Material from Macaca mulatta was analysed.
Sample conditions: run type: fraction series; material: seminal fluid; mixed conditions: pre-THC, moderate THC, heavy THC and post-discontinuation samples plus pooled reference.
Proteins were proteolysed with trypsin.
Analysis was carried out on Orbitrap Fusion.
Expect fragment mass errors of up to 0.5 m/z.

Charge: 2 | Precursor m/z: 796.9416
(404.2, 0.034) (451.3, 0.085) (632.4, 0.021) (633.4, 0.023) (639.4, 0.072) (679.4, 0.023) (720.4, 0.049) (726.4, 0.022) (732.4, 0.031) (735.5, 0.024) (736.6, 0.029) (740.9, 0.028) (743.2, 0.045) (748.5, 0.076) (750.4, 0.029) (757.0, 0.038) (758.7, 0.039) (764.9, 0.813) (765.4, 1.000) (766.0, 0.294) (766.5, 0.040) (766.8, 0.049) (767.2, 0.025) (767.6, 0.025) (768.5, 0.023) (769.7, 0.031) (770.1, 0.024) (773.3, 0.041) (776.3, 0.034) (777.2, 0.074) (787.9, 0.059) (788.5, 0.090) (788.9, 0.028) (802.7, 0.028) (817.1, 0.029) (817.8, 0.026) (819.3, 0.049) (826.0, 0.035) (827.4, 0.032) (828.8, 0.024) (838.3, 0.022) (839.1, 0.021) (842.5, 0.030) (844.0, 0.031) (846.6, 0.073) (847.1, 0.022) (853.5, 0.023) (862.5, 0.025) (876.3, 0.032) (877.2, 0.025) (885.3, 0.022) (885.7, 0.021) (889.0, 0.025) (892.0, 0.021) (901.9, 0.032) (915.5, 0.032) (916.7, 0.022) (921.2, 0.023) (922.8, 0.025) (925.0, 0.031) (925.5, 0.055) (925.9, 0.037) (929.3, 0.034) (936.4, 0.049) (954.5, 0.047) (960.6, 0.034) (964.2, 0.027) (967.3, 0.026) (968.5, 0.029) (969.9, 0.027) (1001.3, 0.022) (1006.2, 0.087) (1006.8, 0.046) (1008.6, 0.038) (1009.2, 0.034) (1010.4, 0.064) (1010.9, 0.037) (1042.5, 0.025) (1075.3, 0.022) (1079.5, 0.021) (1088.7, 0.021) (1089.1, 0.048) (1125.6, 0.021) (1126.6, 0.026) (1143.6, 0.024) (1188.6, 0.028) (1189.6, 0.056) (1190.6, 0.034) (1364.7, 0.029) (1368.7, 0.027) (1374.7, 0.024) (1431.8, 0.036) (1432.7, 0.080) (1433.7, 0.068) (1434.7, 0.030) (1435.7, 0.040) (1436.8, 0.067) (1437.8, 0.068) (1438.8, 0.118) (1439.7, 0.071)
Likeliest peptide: (+304.21)-VM(+15.99)QFQGMK(+304.21) (prob. 0.90)
Chemical formula: C58[13C]14H119N13[15N]4O18S2; Monoisotopic mass: 1591.8712 Da; Matched intensity: 8%; Backbone bonds with an ion: 5 of 7; Protein match: Legumain (LGMN, G7MZ11); Position in protein: 280-287; Organism: Macaca mulatta; Precursor neutral mass: 1591.869 Da; Stretches of unproven order: F4-Q5, G6-M7
Ions assigned:
ion	m/z
y1	451.3
y3	639.4
y6	1042.5
y7	1189.6
b1	404.2
b3	679.4
b5	954.5
b5-H2O	936.4
b7-NH3	1125.6
y7 isotope	1190.6